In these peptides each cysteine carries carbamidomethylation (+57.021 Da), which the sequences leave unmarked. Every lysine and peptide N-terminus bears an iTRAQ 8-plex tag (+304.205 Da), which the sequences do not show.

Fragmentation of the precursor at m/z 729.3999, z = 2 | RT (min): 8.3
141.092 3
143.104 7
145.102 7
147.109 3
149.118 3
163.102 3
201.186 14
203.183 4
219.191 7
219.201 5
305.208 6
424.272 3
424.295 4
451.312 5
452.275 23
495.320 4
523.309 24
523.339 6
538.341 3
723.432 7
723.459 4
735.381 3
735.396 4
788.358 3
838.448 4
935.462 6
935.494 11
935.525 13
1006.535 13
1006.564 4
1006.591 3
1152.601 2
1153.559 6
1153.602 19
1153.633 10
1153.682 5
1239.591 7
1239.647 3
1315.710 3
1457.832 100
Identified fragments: {"y1 +K": 451.31, "y2 +S": 538.34, "y4 +AN": 723.43, "y5 +D": 838.45, "y6 +P": 935.53, "y7 +A": 1006.54, "b1 +F": 452.28, "b2 +A": 523.31, "b4 +PD": 735.40, "a2": 495.32, "intact tag": 305.21}
Sequence: FAPDANSK
Confidence: 0.99
Formula: C51[13C]14H104N16[15N]2O19
Explained intensity: 29%
Bond coverage: 6 of 7
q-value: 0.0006
Observed mass: 1456.785 Da
Residues the ladder does not order: A5-N6

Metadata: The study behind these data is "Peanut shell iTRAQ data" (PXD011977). This one is from Arachis hypogaea. The sample: run type: fraction series; material: shell; extract: high-pH reversed-phase peptide fraction; itraq channels: mixed treatment conditions. Digestion: trypsin. The mass spectrometer was TripleTOF 5600.